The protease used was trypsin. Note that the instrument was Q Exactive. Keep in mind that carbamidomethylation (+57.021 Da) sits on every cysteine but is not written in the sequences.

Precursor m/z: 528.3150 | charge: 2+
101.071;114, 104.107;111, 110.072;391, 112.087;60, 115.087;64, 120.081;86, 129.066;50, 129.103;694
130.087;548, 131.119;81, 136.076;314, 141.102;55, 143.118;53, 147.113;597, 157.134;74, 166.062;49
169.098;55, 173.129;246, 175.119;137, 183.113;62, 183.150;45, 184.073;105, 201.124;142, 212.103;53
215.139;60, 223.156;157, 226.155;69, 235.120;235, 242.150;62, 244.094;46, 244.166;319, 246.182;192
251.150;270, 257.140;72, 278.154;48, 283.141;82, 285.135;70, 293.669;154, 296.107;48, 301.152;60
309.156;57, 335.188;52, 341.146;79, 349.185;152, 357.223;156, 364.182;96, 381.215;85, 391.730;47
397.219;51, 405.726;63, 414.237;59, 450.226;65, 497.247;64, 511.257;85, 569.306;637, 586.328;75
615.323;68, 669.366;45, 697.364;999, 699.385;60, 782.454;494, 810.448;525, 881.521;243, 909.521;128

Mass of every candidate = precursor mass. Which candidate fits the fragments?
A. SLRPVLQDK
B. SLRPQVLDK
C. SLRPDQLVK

C: SLRPDQLVK.

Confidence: firm, 98%
Assignments:
y1	147.113
y2	246.182
y4^2	244.166
b2	201.124
b3	357.223
b5	569.306
b6	697.364
b6^2	349.185
b7	810.448
b7^2	405.726
b8	909.521
y1-H2O	129.103
y1-NH3	130.087
b2-H2O	183.113
b7-NH3^2	397.219
a2	173.129
a6	669.366
a7	782.454
a8	881.521
int(QL)	242.150
int(DQ)	244.094
int(PDQ)	341.146
int(RPDQ)	497.247
imm(Q)	101.071
imm(R-NH3)	112.087